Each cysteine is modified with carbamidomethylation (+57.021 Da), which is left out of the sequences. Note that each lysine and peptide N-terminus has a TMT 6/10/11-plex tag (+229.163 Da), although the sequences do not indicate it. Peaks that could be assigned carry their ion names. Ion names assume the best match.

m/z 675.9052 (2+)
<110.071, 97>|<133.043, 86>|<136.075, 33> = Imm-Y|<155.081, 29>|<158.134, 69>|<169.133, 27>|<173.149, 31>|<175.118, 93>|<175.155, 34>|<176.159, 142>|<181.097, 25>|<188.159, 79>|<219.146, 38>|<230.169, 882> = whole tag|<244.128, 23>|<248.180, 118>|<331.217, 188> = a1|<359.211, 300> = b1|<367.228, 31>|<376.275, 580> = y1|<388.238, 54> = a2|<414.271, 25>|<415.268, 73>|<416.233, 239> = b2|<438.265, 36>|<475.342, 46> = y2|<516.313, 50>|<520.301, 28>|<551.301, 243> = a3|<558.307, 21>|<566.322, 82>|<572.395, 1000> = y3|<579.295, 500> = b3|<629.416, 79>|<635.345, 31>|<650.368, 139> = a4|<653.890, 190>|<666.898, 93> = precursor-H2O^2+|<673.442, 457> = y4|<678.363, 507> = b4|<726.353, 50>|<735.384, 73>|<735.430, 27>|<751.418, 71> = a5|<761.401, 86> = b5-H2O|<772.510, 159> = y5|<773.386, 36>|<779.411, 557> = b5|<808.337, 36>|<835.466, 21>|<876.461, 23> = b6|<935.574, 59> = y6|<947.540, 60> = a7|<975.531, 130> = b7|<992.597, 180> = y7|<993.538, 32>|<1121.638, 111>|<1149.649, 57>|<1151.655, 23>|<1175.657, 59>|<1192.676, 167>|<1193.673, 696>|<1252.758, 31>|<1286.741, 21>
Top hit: EGYVTPVK
Conf.: firm
Elemental formula: C57[13C]8H105N11[15N]2O17 | Monoisotopic mass: 1349.7960 Da | Mass error: -0.1 ppm | Bond coverage: 7 of 7 | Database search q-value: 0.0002 | Protein: Cathepsin L (NEMVEDRAFT_v1g190019, A7SHX1) | Location: 123-130 | Organism: Nematostella vectensis | Order taken from the database: none

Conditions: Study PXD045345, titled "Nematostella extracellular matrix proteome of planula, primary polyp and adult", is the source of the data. Organism of origin: Nematostella vectensis. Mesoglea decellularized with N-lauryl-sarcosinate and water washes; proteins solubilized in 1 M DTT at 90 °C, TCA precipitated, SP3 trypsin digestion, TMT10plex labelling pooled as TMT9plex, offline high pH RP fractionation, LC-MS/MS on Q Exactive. The sample: material: decellularized mesoglea (extracellular matrix). The proteins were cleaved with trypsin. MS instrument: Q Exactive.